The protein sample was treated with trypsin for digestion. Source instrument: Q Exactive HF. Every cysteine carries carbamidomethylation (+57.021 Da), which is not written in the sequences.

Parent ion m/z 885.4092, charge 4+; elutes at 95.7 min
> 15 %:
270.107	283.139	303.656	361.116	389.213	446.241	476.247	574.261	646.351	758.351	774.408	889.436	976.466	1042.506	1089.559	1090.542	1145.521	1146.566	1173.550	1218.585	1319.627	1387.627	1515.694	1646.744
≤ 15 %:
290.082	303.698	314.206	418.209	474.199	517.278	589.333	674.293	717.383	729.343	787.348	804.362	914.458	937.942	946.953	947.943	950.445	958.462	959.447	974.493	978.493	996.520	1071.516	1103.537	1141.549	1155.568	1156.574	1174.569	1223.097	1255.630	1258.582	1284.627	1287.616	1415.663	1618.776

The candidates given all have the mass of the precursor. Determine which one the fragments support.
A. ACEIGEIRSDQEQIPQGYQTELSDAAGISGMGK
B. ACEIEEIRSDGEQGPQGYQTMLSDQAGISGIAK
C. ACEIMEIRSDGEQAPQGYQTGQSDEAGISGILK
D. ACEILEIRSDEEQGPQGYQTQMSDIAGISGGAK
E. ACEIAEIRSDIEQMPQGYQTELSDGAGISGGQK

Candidate E: ACEIAEIRSDIEQMPQGYQTELSDGAGISGGQK.

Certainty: good
Assignments: PQG internal 283.139, CE internal 290.082, b3 361.116, y4 389.213, b4 474.199, y5 476.247, PQGYQ internal 574.261, y6 589.333, y7 646.351, b6 674.293, y8 717.383, b13^2 758.351, y9 774.408, y10 889.436, y19-H2O^2 937.942, y19^2 946.953, y11-H2O 958.462, y11-NH3 959.447, y11 976.466, y12 1089.559, b10 1145.521, y13 1218.585, y14 1319.627, b12 1387.627, b13 1515.694, b14 1646.744